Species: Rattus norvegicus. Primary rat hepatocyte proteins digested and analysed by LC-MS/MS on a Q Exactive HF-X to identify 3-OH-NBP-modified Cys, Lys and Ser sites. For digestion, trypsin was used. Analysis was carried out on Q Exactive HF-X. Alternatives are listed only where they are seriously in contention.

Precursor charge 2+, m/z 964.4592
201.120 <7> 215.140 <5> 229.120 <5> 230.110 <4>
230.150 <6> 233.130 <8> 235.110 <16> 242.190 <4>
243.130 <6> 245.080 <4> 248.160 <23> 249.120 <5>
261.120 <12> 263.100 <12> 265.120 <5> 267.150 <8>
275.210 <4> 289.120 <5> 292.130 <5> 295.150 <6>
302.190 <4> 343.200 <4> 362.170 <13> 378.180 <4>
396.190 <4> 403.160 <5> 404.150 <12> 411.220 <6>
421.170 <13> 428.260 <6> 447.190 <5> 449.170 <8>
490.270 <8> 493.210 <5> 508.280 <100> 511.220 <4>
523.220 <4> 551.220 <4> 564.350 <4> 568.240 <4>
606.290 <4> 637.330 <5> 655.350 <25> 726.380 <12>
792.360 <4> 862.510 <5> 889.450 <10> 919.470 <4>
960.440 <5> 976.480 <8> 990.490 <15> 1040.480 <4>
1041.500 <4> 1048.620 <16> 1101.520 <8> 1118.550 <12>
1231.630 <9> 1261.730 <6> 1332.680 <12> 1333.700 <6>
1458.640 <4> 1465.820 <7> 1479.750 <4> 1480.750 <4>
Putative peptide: GEDFFTLQTYAFPYTK, confident
Modifications: none
Error: -0.1 ppm
Cleavages seen: 11 of 15
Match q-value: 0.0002
Species: Rattus norvegicus
Peak annotations:
508.280 → y4
655.350 → y5
248.160 → y2
990.490 → y8
362.170 → internal PYT
421.170 → a4
726.380 → y6
1332.680 → y11
1118.550 → y9
263.100 → internal DF
889.450 → y7
1231.630 → y10
449.170 → b4
1101.520 → y9-NH3
490.270 → y4-H2O
411.220 → y3
230.150 → y2-H2O
637.330 → y5-H2O
215.140 → internal TL
265.120 → internal TY
1480.750 → y12 13C
1479.750 → y12
343.200 → internal TLQ
378.180 → internal FFT-H2O
792.360 → b7-H2O
511.220 → internal DFFT
396.190 → internal FFT